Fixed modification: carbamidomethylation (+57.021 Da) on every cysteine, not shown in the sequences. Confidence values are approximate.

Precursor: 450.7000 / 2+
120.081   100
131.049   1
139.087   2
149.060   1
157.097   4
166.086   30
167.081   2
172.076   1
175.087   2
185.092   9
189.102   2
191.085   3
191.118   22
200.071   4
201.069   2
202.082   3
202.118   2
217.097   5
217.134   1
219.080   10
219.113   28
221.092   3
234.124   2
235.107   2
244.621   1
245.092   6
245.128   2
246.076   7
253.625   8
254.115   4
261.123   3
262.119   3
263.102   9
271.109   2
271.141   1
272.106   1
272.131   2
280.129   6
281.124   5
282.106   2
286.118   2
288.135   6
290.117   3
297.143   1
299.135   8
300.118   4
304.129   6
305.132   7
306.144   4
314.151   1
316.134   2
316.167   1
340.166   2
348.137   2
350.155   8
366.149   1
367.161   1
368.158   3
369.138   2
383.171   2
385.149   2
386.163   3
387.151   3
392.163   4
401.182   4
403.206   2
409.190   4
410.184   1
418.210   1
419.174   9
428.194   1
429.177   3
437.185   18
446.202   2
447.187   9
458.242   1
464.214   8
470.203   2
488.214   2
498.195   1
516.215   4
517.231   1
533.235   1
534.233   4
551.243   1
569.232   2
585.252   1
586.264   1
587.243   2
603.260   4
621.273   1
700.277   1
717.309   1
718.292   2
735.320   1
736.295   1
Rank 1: FAMSPSNF [99%]
Matched intensity: 68% | Backbone bonds with an ion: 6 of 7 | Precursor neutral mass: 899.385 Da | Order taken from the database: F1-A2
Identified fragments: 120.081: imm(F), 157.097: internal SP-CO, 166.086: y1+, 167.081: internal SP-H2O, 185.092: internal SP, 191.085: internal MS-CO, 191.118: a2+, 201.069: internal MS-H2O, 202.082: internal SN, 219.080: internal MS, 219.113: b2+, 262.119: y2-H2O+, 263.102: y2-NH3+, 272.106: internal AMS-H2O, 280.129: y2+, 281.124: internal PSN-H2O, 290.117: internal AMS, 299.135: internal PSN, 316.134: internal MSP, 350.155: b3+, 367.161: y3+, 409.190: a4+, 419.174: b4-H2O+, 437.185: b4+, 446.202: y4-H2O+, 447.187: y4-NH3+, 464.214: y4+, 533.235: y5-H2O+, 534.233: b5+, 551.243: y5+, 603.260: b6-H2O+, 621.273: b6+, 717.309: b7-H2O+, 718.292: b7-NH3+, 735.320: b7+, 736.295: y7-NH3+

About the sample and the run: Taxonomy: Homo sapiens. Which fragmentation method? HCD.